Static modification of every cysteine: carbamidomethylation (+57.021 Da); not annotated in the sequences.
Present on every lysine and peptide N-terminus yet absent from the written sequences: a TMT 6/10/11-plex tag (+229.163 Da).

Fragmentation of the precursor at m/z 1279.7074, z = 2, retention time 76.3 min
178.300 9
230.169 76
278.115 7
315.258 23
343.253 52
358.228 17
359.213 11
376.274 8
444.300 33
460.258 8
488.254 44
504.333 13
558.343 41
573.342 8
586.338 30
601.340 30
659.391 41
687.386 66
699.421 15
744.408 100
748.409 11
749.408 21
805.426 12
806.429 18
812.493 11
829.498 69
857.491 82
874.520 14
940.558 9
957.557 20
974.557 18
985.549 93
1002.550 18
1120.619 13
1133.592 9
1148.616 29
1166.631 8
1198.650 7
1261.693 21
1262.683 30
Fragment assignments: whole tag (230.169); a3 (558.343); b3 (586.338); y9 (1261.693); b1 (358.228); b4 (699.421); y2 (504.333); b6 (940.558); y1 (376.274); b8 (1198.650)
Best candidate: QIDLLQEEVTENQATIQK, fairly high, 90%
Chemical formula: C105[13C]8H190N26[15N]2O38
Monoisotopic mass: 2557.4005 Da
Precursor error: -0.1 ppm
Bond coverage: 8 of 17
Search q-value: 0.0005
Protein: Golgb1 protein (Golgb1, B2RWW2)
Protein positions: 1101-1118
Protein's organism: Mus musculus
Observed mass: 2557.400 Da

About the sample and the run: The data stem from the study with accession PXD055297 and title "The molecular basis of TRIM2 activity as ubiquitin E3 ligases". Organisms in this study: Homo sapiens and Mus musculus. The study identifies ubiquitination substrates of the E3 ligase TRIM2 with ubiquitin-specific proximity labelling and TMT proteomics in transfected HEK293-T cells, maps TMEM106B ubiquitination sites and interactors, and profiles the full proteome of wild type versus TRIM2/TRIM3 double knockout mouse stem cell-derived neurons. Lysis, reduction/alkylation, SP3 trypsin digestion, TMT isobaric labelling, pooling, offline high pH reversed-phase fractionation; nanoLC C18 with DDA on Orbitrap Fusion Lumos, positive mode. Conditions of this sample: method: TMT isobaric labelling, high pH reversed-phase fractionation, nanoLC-MS/MS DDA; fraction: fraction 10. Digested with trypsin. These are HCD spectra.